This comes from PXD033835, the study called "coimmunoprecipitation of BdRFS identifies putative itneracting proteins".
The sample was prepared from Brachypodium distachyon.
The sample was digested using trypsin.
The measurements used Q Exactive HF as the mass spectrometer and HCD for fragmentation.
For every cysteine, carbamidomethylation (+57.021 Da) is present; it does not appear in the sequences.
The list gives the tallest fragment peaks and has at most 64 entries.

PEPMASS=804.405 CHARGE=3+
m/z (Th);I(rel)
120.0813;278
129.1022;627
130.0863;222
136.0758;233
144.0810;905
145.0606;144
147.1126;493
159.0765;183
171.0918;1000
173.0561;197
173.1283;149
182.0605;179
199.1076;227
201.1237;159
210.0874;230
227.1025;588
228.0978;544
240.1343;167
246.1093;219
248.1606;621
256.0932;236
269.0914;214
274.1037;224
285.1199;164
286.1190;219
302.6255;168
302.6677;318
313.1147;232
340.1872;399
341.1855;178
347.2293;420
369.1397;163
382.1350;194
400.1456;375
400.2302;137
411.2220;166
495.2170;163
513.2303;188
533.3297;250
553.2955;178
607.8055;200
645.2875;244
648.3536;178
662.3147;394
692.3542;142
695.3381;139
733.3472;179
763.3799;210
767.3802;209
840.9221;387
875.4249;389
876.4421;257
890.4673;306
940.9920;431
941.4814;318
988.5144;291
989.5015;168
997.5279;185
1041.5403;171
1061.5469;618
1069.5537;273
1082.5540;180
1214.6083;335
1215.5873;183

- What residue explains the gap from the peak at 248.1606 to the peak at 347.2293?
  The observed gap, 99.0687, agrees with the residue mass of valine (V), 99.0684.

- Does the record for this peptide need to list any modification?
  No.

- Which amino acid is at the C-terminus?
  K, lysine.

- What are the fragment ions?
  147.1126 [y1+ +K], 248.1606 [y2+ +T], 347.2293 [y3+ +V], 533.3297 [y5+ +SV], 648.3536 [y6+ +D], 763.3799 [y7+ +D], 1061.5469 [y11+], 840.9221 [y16++], 890.4673 [y17++ +V], 940.9920 [y18++ +T], 997.5279 [y19++ +L], 1069.5537 [y21++ +GS], 173.0561 [b2+ +DG], 274.1037 [b3+ +T], 129.1022 [y1-H2O+], 130.0863 [y1-NH3+], 988.5144 [y19-H2O++], 256.0932 [b3-H2O+], 313.1147 [b4-H2O+], 400.1456 [b5-H2O+], 513.2303 [b6-H2O+], 695.3381 [b14-H2O++], 145.0606 [a2+], 246.1093 [a3+], 120.0813 [immonium F]

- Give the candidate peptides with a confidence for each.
  DGTGSLTVFTNEKGGAIDDSVVTK (confidence 99%)

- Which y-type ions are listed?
  y1, y2, y3, y5, y6, y7, y11, y16, y17, y18, y19 and y21.

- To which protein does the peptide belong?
  Aminomethyltransferase (LOC100824957, I1J202), residues 115 to 138.